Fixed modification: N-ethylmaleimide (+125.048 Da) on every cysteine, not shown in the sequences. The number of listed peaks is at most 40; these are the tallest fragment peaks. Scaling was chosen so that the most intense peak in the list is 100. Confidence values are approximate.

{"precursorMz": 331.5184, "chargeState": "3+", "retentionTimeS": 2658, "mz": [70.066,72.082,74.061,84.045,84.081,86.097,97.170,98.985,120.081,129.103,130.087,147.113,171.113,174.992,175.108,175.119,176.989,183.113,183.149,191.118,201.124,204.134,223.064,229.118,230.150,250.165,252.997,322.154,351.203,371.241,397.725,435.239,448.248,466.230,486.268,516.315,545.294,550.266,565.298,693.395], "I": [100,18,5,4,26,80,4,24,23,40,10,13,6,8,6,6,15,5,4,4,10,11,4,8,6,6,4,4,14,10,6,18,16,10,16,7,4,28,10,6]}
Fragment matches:
y1	147.11
y1++	74.06
y2	204.13
y3	351.20
y4	466.23
y5	565.30
y6	693.40
y7++	397.73
y8++	448.25
y1-H2O	129.10
y1-NH3	130.09
a2	171.11
internal-TK	230.15
immonium P	70.07
immonium V	72.08
immonium K-NH3	84.08
immonium F	120.08
Top hit: PTTKVDFGK
Est. probability: 0.99
Formula: C45H73N11O14; Share of listed intensity explained: 53%; Cleavages seen: 8 of 8; Protein match: Staphylococcal nuclease domain-containing protein 1 (Tudor-SN, Q9W0S7); Organism: Drosophila melanogaster; Observed mass: 991.533 Da; Termini: one end was not made by the enzyme

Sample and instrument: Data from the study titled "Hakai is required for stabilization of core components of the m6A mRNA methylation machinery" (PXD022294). Organism(s): Drosophila melanogaster. The sample: strain: S2R+; material: cells; genotype: control knockdown (lacZ dsRNA). Digestion of the proteins employed trypsin. Fragmentation by HCD; spectra measured on Q Exactive Plus.